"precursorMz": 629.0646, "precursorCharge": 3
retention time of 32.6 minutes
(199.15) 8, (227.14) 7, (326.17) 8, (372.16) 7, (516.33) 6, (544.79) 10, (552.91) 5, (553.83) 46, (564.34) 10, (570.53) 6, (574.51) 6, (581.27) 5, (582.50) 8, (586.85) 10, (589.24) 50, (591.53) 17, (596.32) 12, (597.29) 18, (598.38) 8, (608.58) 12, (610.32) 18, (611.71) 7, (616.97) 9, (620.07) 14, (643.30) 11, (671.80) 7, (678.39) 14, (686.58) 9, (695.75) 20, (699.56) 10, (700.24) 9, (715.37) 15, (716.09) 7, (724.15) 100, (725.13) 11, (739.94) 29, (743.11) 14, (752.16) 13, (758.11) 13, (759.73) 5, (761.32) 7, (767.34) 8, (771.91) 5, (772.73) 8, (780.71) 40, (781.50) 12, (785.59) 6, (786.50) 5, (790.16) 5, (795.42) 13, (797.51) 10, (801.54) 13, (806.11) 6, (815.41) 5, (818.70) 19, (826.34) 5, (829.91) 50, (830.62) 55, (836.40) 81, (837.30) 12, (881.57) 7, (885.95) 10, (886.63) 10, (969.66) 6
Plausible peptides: {"IIVLGLLPRGEKPNPLR": "90%"}
Chemical formula: C87H153N25O21; Error: +2.5 ppm; Protein: Platelet-activating factor acetylhydrolase IB subunit alpha2 (Pafah1b2, O35264); Position in protein: 134-150; Protein's organism: Rattus norvegicus; Observed mass: 1884.172 Da; Stretches of unproven order: P8-K12, P13-R17
What each peak is: a2 at 199.15; b2 at 227.14; b3 at 326.17; y15+++ at 553.83; y10++ at 582.50; y16+++ or b6-H2O at 591.53; y5 at 596.32; y12-H2O++ at 686.58; y12++ at 695.75; y13++ at 724.15; y14++ at 780.71; b8-H2O at 801.54; y15++ at 829.91; y7-NH3 at 836.40; y7-NH3 iso1 at 837.30; y16++ at 886.63

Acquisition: The sample is from Rattus norvegicus. The sample: strain: Brown Norway; material: retina. Enzyme: trypsin. Spectrometer: LTQ Orbitrap Velos. MS2 resolution: low (0.5 m/z tolerance).